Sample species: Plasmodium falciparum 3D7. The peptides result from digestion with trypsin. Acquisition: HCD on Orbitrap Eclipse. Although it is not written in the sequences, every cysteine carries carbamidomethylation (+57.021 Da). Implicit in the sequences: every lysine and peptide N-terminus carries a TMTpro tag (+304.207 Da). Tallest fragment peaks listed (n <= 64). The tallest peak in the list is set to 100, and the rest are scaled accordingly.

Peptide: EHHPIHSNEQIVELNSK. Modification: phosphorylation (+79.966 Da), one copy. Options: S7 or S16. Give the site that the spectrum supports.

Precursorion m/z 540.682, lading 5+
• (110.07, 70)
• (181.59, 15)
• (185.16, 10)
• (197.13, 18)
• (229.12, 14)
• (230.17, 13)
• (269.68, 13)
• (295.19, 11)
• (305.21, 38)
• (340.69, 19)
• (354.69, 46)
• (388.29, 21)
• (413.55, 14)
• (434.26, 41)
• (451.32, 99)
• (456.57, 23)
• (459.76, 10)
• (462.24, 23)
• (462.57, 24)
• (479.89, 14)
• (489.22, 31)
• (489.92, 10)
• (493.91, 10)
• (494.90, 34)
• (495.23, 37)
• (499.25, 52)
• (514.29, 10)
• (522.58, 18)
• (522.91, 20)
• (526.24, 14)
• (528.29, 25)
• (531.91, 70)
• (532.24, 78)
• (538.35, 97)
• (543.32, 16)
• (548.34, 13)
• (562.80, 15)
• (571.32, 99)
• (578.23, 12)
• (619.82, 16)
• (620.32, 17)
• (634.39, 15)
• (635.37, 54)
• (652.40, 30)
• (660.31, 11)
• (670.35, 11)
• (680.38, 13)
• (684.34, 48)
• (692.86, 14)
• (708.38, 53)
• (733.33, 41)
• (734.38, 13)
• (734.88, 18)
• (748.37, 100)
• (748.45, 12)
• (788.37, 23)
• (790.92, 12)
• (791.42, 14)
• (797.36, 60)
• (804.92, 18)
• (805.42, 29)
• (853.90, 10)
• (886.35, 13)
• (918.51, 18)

S7 fits b10(3+) at 531.91, y2 at 538.35 and b10(2+) at 797.36; the alternative, S16, fails to. S7 is the site: EHHPIHS[+79.9663]NEQIVELNSK.

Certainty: almost certain, 99%
Interpreted peaks: {"748.37": "b10-H3PO4(2+)", "571.32": "b2", "451.32": "y1", "538.35": "y2", "532.24": "b10(3+) 13C", "110.07": "imm H", "531.91": "b10(3+)", "797.36": "b10(2+)", "635.37": "y3-NH3", "708.38": "b3", "684.34": "b9-H3PO4(2+)", "354.69": "b3(2+)", "733.33": "b9(2+)", "434.26": "b1", "305.21": "tag ion", "489.22": "b9(3+)", "652.40": "y3", "805.42": "b11-H3PO4(2+) 13C", "528.29": "b6(2+)", "918.51": "b5", "804.92": "b11-H3PO4(2+)", "620.32": "b8-H3PO4(2+) 13C", "543.32": "a2", "619.82": "b8-H3PO4(2+)", "634.39": "y3-H2O", "562.80": "b7-H3PO4(2+)", "229.12": "internal VE", "680.38": "a3", "269.68": "y2(2+)", "748.45": "y4-NH3", "459.76": "b5(2+)", "853.90": "b11(2+)"}